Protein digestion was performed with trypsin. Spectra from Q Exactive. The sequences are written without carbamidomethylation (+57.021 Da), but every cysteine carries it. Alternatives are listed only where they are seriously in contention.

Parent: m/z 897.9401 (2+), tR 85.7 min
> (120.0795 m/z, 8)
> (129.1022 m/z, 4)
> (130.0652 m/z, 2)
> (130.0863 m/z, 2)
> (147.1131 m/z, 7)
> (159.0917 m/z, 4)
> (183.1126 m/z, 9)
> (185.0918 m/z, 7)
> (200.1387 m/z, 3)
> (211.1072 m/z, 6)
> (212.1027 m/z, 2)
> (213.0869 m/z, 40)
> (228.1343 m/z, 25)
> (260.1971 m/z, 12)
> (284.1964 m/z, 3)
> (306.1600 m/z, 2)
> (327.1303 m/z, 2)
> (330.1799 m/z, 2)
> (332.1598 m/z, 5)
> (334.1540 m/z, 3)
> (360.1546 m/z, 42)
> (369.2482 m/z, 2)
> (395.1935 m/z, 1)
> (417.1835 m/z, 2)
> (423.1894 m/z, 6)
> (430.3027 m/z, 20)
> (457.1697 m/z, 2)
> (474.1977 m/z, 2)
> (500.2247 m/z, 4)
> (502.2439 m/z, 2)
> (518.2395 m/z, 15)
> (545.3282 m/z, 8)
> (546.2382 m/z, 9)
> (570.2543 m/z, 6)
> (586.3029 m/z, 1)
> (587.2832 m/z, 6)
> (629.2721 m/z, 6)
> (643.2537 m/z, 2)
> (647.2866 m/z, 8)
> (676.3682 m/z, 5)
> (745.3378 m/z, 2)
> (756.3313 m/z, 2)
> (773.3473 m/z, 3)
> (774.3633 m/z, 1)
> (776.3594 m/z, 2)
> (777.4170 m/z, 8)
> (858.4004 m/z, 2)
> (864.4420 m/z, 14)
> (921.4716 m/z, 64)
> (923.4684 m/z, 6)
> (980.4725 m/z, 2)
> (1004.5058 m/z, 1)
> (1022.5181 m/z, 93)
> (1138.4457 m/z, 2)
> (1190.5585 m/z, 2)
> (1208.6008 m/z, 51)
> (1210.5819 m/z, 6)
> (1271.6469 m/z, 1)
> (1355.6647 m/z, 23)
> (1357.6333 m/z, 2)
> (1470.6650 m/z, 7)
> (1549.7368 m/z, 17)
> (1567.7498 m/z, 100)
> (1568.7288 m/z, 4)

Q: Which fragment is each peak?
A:
m/z 147.1131: y1
m/z 260.1971: y2
m/z 430.3027: y4
m/z 545.3282: y5
m/z 676.3682: y6
m/z 777.4170: y7
m/z 864.4420: y8
m/z 921.4716: y9
m/z 1022.5181: y10
m/z 1208.6008: y11
m/z 1355.6647: y12
m/z 1567.7498: y14
m/z 228.1343: b2
m/z 587.2832: b5
m/z 129.1022: y1-H2O
m/z 130.0863: y1-NH3
m/z 1004.5058: y10-H2O
m/z 1549.7368: y14-H2O
m/z 211.1072: b2-NH3
m/z 423.1894: b4-NH3
m/z 570.2543: b5-NH3
m/z 756.3313: b6-NH3
m/z 200.1387: a2
m/z 185.0918: int. PD-CO
m/z 212.1027: int. NP
m/z 213.0869: int. PD
m/z 284.1964: int. GIL
m/z 306.1600: int. FW-CO
m/z 327.1303: int. NPD
m/z 334.1540: int. FW
m/z 360.1546: int. PDF
m/z 417.1835: int. MDGI
m/z 474.1977: int. NPDF
m/z 546.2382: int. PDFW
m/z 647.2866: int. PDFWT
m/z 120.0795: immonium F
m/z 159.0917: immonium W

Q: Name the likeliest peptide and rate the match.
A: {"LNPDFWTGSTMDGILK": "99%"}

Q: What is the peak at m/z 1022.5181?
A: The signal at m/z 1022.5181 corresponds to y10, namely the last 10 residues (TGSTMDGILK), charge 1+.

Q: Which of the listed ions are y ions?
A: y1, y2, y4, y5, y6, y7, y8, y9, y10, y11, y12 and y14.

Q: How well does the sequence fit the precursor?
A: The m/z calculates to 897.9402, so the error is -0.1 ppm.